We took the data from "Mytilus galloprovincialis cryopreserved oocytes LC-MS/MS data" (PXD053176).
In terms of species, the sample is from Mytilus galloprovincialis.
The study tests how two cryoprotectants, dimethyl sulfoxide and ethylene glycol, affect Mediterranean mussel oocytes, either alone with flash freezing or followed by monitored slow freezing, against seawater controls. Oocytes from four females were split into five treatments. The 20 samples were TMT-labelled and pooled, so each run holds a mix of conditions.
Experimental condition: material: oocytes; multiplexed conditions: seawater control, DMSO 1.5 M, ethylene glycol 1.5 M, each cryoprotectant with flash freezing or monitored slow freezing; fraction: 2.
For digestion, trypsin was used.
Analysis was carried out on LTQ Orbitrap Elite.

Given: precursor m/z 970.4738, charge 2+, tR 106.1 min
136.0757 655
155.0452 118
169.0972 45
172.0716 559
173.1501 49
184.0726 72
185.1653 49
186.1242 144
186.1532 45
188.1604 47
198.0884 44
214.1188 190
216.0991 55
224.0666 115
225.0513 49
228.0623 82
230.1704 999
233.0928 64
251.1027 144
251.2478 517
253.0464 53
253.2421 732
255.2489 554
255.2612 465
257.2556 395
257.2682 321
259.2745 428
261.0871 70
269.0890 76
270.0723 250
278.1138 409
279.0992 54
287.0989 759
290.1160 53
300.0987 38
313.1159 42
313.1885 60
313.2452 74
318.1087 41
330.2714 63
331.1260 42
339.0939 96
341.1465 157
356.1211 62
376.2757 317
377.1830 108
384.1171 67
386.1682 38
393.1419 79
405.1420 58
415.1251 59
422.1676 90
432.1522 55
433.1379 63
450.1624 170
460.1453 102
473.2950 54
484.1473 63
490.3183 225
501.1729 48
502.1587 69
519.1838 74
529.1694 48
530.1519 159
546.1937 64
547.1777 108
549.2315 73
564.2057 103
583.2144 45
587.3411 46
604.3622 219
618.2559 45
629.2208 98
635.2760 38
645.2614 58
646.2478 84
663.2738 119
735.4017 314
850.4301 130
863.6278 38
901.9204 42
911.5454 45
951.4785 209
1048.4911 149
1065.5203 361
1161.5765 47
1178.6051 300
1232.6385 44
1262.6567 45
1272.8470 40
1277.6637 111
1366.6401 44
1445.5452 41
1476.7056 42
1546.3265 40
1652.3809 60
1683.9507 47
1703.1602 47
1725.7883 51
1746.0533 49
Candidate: NGDYNVVINTDMNNK(+229.16)
Match probability: 99%
Lower-ranked matches: -
Precursor mass error: +1.1 ppm
Intensity explained: 49%
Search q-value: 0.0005
Protein match: Vitellogenin domain-containing protein (MGAL_10B076141, A0A8B6HLJ4)
Position in protein: 1299-1313
Species: Mytilus galloprovincialis
Precursor neutral mass: 1938.933 Da
Residues the ladder does not order: N1-G2
What each peak is:
230.1704 tag ion
287.0989 b3
136.0757 immonium Y
172.0716 b2
1065.5203 y7
376.2757 y1
735.4017 y4
1178.6051 y8
270.0723 b3-17
490.3183 y2
604.3622 y3
951.4785 y6
450.1624 b4
1048.4911 y7-17
850.4301 y5
663.2738 b6
155.0452 b2-17
1277.6637 y9
377.1830 int. YNV
547.1777 b5-17
564.2057 b5
422.1676 a4
646.2478 b6-17
393.1419 int. DYN
269.0890 b3-18
546.1937 b5-18
433.1379 b4-17
313.1885 int. NVV
645.2614 b6-18
432.1522 b4-18
473.2950 y2-17
1161.5765 y8-17
587.3411 y3-17
331.1260 int. NTD
313.1159 int. NTD-18
635.2760 a6